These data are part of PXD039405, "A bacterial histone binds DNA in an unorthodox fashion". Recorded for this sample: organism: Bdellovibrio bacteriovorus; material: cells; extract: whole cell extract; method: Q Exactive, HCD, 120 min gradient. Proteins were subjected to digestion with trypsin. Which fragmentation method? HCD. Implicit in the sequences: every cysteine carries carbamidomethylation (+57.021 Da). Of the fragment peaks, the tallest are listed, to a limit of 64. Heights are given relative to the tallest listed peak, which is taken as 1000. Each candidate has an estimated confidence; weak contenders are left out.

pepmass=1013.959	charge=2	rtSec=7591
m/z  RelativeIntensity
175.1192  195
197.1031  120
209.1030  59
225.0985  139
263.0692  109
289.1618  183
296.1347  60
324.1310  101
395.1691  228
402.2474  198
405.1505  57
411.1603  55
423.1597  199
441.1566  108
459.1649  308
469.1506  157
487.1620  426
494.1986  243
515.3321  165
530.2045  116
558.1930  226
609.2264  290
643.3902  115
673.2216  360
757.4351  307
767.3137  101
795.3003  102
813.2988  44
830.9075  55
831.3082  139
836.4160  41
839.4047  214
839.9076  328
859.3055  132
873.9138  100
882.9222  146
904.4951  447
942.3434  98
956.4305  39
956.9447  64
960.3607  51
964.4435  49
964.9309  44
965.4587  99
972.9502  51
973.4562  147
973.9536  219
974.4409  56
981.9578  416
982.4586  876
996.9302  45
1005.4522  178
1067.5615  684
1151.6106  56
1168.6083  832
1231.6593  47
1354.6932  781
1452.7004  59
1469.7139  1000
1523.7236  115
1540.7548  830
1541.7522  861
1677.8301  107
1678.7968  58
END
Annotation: [(175.1192, "y1"), (289.1618, "y2"), (402.2474, "y3"), (515.3321, "y4"), (643.3902, "y5"), (757.4351, "y6"), (904.4951, "y7"), (1067.5615, "y8"), (1168.6083, "y9"), (1354.6932, "y10"), (1469.7139, "y11"), (1540.7548, "y12"), (1677.8301, "y13"), (839.4047, "y13++"), (882.9222, "y14++"), (956.4305, "y15++"), (263.0692, "b2"), (487.1620, "b4"), (558.1930, "b5"), (673.2216, "b6"), (859.3055, "b7"), (960.3607, "b8"), (1452.7004, "y11-NH3"), (1523.7236, "y12-NH3"), (830.9075, "y13-NH3++"), (873.9138, "y14-H2O++"), (423.1597, "b4-CH4SO"), (469.1506, "b4-H2O"), (494.1986, "b5-CH4SO"), (609.2264, "b6-CH4SO"), (795.3003, "b7-CH4SO"), (942.3434, "b8-H2O"), (459.1649, "a4"), (530.2045, "a5"), (831.3082, "a7"), (981.9578, "precursor-CH4SO++"), (1005.4522, "precursor-NH3++"), (197.1031, "SH-CO internal"), (209.1030, "HA internal"), (225.0985, "SH internal"), (296.1347, "SHA internal"), (324.1310, "HAD internal"), (411.1603, "SHAD internal"), (839.9076, "y13++ M+1"), (982.4586, "precursor-CH4SO++ M+1"), (1541.7522, "y12 M+1")]
Assignment: DM[Oxidation]SHADWTYFNQLLNR
P(correct): 99%
PTMs: oxidation on M2
Explained intensity: 89%
Bonds covered: 15 of 15
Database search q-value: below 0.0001
Protein match: Putative hydrolase (Bd0978, Q6MP85)
Neutral mass: 2025.903 Da